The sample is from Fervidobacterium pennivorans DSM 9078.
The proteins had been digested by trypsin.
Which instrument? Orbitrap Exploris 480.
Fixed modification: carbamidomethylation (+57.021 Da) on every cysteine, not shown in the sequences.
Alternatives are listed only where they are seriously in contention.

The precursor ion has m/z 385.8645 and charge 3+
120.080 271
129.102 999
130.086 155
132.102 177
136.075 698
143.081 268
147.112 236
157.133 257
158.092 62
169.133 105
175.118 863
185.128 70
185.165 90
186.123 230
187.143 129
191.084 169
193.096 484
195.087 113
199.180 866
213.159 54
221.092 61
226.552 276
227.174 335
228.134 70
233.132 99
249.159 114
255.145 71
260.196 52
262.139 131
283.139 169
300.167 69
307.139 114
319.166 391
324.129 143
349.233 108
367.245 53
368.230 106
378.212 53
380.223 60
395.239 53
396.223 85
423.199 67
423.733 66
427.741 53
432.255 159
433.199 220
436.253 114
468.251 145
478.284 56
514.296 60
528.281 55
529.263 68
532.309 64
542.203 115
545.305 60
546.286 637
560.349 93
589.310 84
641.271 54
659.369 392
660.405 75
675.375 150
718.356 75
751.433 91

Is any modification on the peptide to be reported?
Yes. The peptide carries the following: oxidation on M3.

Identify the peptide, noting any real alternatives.
GYM(ox)IDKLGSR
Confidence: 99%
Other contenders: none in contention

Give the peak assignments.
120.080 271 n/a
129.102 999 n/a
130.086 155 n/a
132.102 177 n/a
136.075 698 imm(Y)
143.081 268 n/a
147.112 236 n/a
157.133 257 n/a
158.092 62 y1-NH3
169.133 105 n/a
175.118 863 y1
185.128 70 n/a
185.165 90 n/a
186.123 230 n/a
187.143 129 n/a
191.084 169 n/a
193.096 484 a2
195.087 113 n/a
199.180 866 n/a
213.159 54 n/a
221.092 61 b2
226.552 276 n/a
227.174 335 n/a
228.134 70 n/a
233.132 99 n/a
249.159 114 n/a
255.145 71 n/a
260.196 52 n/a
262.139 131 n/a
283.139 169 n/a
300.167 69 n/a
307.139 114 n/a
319.166 391 n/a
324.129 143 n/a
349.233 108 n/a
367.245 53 n/a
368.230 106 n/a
378.212 53 n/a
380.223 60 n/a
395.239 53 n/a
396.223 85 n/a
423.199 67 n/a
423.733 66 n/a
427.741 53 n/a
432.255 159 y4
433.199 220 n/a
436.253 114 y8-CH4SO++
468.251 145 y8++
478.284 56 n/a
514.296 60 n/a
528.281 55 n/a
529.263 68 n/a
532.309 64 n/a
542.203 115 n/a
545.305 60 n/a
546.286 637 n/a
560.349 93 y5
589.310 84 n/a
641.271 54 n/a
659.369 392 n/a
660.405 75 n/a
675.375 150 y6
718.356 75 n/a
751.433 91 n/a